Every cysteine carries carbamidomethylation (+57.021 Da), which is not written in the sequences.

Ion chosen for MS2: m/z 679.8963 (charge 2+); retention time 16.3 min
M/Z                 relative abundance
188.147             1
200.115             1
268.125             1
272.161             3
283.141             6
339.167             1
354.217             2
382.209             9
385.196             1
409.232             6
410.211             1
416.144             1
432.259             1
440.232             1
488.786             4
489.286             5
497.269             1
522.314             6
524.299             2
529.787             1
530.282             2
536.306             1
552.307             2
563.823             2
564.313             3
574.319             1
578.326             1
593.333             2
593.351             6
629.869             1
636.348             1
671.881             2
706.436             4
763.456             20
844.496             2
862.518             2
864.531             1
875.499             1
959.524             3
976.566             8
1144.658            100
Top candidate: TLPANVGLALHPR
Conf.: medium, 75%
Not ruled out: TLPANVGIALHPR [very low, 25%]
The sequence fits with Ile and with Leu.
Annotation under the best match:
int. PAN: 283.141
int. PANV: 382.209
y(3): 409.232
y(9)^2: 488.786
b(5): 497.269
y(4): 522.314
y(10)^2: 524.299
y(11)-17^2: 564.313
b(6)-18: 578.326
y(5): 593.351
y(6): 706.436
y(7): 763.456
y(8): 862.518
y(9): 976.566
y(11): 1144.658

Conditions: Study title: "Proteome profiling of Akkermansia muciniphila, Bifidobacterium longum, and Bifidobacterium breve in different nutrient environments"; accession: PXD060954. Taxon: Akkermansia muciniphila ATCC BAA-835. Experimental condition: strain: ATCC BAA-835; treatment: monoculture; medium: BHI base medium; material: cell pellet; time: 24 h. Protease for the digest: trypsin. Which instrument? timsTOF Pro.